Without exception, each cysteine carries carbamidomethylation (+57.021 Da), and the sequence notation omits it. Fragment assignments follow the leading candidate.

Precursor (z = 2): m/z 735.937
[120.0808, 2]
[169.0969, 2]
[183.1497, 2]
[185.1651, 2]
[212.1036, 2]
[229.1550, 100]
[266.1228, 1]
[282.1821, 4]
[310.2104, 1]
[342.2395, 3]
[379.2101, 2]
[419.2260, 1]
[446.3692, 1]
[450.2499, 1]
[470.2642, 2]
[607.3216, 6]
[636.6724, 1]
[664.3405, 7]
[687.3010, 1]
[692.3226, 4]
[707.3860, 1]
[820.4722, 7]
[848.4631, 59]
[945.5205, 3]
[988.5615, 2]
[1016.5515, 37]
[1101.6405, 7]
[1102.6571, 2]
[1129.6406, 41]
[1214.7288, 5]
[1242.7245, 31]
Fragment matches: 229.1550 y2+, 342.2395 y3+, 470.2642 b5+, 607.3216 b6+, 664.3405 b7+, 848.4631 b9+, 945.5205 b10+, 1016.5515 b11+, 1129.6406 b12+, 1242.7245 b13+, 820.4722 a9+, 988.5615 a11+, 1101.6405 a12+, 1214.7288 a13+, 169.0969 int(PA), 282.1821 int(ALP), 379.2101 int(LAHG)
Suggested sequence: DAVLAHGALPALLPL
Estimated probability: 99%
PTMs: none; Formula: C69H115N17O18; Calculated monoisotopic mass: 1469.8606 Da; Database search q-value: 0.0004; Protein match: Importin subunit alpha (LOC113498599, A0A7E5W2I6); Protein's organism: Trichoplusia ni; Observed mass: 1469.859 Da; Cleavage: one end was not made by the enzyme

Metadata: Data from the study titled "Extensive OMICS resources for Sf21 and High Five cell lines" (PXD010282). The study's record names Spodoptera frugiperda and Trichoplusia ni. Recorded for this sample: strain: High Five; material: cells; extract: tryptic peptides, high pH reversed-phase prefractionated; method: MaxQuant Andromeda peak list, HCD FTMS. Protease used: trypsin. Charge deconvolution was applied to those fragments whose charge was readable.